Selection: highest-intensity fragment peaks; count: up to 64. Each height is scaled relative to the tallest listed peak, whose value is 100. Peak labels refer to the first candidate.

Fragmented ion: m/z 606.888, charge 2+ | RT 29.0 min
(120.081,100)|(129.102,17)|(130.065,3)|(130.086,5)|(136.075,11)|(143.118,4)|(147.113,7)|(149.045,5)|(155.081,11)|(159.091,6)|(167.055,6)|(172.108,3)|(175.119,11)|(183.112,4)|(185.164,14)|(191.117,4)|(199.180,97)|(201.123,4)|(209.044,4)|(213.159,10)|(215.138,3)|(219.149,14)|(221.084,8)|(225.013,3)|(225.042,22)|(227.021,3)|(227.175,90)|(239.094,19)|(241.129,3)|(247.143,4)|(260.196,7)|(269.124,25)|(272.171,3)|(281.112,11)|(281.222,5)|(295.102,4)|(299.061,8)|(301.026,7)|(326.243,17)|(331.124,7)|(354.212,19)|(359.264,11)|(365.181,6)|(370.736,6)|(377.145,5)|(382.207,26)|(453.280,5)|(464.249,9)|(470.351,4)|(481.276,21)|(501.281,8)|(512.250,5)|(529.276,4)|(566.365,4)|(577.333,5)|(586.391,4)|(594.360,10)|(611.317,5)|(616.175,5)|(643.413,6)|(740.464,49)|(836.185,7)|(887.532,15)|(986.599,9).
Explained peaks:
Imm-F 120.081
y1-H2O 129.102
y1-NH3 130.086
y1 147.113
PG internal 155.081
LV-CO internal 185.164
a2 199.180
LV internal 213.159
VF-CO internal 219.149
b2 227.175
VF internal 247.143
y2 260.196
PGN internal 269.124
b3 326.243
y3 359.264
y7(2+) 370.736
PGNI internal 382.207
PGNIV internal 481.276
y5 586.391
PGNIVL internal 594.360
y6 643.413
y7 740.464
y8 887.532
y9 986.599
Proposed sequence: ILVFPGNIVLK (confidence 0.99)
Monoisotopic mass: 1211.7642 Da | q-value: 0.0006

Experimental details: The study's record names Candidatus Kuenenia stuttgartensis and Candidatus Brocadia sapporoensis. Sample details: material: enrichment culture biomass. Protein digestion was performed with trypsin. Instrument: Q Exactive; fragmentation: HCD.